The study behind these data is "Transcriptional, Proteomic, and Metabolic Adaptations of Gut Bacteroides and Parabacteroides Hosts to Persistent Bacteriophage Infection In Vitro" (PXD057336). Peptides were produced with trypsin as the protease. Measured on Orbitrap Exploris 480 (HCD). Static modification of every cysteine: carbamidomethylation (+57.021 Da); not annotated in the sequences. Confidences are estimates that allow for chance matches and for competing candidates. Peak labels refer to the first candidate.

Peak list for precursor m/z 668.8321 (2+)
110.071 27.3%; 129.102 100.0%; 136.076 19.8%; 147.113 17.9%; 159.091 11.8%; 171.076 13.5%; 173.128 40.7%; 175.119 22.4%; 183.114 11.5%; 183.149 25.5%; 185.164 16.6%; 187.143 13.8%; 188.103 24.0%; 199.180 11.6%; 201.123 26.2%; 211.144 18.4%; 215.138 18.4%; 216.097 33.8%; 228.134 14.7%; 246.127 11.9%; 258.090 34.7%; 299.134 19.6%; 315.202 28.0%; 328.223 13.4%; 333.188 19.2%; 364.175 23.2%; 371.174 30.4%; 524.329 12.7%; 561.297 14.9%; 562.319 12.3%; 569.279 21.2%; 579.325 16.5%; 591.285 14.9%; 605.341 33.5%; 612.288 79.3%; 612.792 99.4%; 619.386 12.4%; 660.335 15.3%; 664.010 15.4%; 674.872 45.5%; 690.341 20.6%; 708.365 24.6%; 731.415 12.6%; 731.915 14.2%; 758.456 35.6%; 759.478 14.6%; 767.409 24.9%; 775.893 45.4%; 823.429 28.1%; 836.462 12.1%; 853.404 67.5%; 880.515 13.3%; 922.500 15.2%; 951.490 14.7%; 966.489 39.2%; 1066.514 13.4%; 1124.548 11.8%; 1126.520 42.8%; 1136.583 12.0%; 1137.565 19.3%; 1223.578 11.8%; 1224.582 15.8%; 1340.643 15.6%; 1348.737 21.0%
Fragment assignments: y1 +R at 175.119; y3 +TG at 333.188; y5 +VE at 561.297; y6 +E at 690.341; y7 +Y at 853.404; y8 +I at 966.489; y9 +C at 1126.520; y10 +P at 1223.578; y10(2+) at 612.288; b2 +IP at 211.144; b3 +C at 371.174; a2 at 183.149; Y immonium at 136.076; y10(2+)+i at 612.792; y10+i at 1224.582
What it could be:
#1 IPCIYEVETGR | 0.99
Molecular formula: C58H93N15O19S; Theoretical neutral mass: 1335.6493 Da; Bonds covered: 8 of 10